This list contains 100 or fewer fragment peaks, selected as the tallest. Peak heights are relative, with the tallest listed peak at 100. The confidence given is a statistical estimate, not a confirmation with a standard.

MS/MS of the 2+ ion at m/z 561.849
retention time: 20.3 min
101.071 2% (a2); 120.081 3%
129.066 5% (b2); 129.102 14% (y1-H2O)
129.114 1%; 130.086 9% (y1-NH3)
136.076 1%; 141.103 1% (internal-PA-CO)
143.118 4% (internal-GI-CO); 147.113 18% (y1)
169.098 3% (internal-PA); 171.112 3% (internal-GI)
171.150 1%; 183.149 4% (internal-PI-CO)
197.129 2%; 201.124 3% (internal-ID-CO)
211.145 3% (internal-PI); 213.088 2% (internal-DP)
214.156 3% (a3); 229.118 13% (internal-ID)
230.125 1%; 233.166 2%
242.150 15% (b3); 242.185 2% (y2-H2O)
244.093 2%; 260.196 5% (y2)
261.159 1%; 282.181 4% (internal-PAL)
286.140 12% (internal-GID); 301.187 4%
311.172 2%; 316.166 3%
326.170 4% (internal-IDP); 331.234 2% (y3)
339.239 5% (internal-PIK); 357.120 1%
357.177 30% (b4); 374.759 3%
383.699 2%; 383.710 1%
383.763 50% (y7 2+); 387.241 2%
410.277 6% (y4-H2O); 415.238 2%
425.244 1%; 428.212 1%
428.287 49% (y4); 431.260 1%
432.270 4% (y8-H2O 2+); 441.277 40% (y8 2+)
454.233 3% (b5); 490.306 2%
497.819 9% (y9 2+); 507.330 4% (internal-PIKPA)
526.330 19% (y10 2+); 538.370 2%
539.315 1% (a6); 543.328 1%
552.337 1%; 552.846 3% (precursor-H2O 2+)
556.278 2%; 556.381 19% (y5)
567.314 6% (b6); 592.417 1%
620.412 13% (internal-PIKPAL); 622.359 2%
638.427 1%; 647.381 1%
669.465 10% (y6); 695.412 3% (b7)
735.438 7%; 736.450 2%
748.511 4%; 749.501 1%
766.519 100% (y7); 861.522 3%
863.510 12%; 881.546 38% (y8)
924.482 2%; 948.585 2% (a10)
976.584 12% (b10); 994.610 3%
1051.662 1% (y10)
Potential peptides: {"AGIDPIKPALK": "99%"}
Matched intensity: 87%
Bond coverage: 10 of 10
Source protein: Endothelin-converting enzyme 1 (Celly_1578, F0RA58)
Position in protein: 133-143
Organism: Cellulophaga lytica
Observed mass: 1121.683 Da

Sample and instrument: Organisms in this study: Cellulophaga lytica and Pseudosulfitobacter pseudonitzschiae. Sample details: material: cells from agar colonies; medium: RMAR agar (1.2% agar). Protease used: trypsin. Acquired on Orbitrap Exploris 480 with HCD.